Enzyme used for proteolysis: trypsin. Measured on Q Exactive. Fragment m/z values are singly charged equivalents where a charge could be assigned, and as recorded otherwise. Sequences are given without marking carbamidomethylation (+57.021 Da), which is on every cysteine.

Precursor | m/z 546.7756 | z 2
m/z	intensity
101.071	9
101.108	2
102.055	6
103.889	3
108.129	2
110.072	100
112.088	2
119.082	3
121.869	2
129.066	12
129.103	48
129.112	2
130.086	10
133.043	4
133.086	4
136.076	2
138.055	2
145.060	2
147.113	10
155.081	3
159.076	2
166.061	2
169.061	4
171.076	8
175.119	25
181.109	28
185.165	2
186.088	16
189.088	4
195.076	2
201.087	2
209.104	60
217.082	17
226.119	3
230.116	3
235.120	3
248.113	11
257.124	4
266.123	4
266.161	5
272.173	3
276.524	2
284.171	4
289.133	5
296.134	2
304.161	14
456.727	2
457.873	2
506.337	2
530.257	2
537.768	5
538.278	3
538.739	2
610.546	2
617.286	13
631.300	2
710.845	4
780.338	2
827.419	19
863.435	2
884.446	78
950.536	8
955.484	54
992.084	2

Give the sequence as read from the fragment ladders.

The precursor at m/z 546.7756 with charge 2+ has a neutral mass of 1091.537 Da.

y ions, from the C-terminus, starting at water plus a proton (19.018):
y1 175.119: +156.101 = R
y2 304.161: +129.042 = E
y4 530.257: +226.096 = a gap that may be E + P (this step gives no order)
y5 631.300: +101.043 = T
y7 827.419: +196.119 = a gap that may be P + V (this step gives no order)
y8 884.446: +57.027 = G
y9 955.484: +71.038 = A
Remainder from the last y ion to MH+: 137.06 = H

The b series is read from the N-terminus and starts from a proton (1.007):
b2 209.104: +208.097 = a gap that may be A + H (this step gives no order)
b3 266.123: +57.019 = G

What the steps support is HAG[196.119 Da]T[226.096 Da]ER; they leave the rest open.

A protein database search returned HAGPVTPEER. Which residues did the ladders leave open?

196.119 Da is PV, whose residues add up to 196.121.
226.096 Da is PE, whose residues add up to 226.095.
The whole peptide comes to 1091.536 Da, against 1091.537 measured.

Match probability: 99%
Peaks accounted for: 101.071 int(AG-CO), 102.055 imm. E, 110.072 imm. H, 112.088 imm. R-NH3, 129.066 int(AG), 129.112 imm. R, 155.081 int(GP), 175.119 y1, 181.109 a2, 209.104 b2, 226.119 int(AGP), 248.113 b3-H2O, 266.123 b3, 304.161 y2, 530.257 y4, 537.768 parent-H2O 2+, 631.300 y5, 827.419 y7, 884.446 y8, 955.484 y9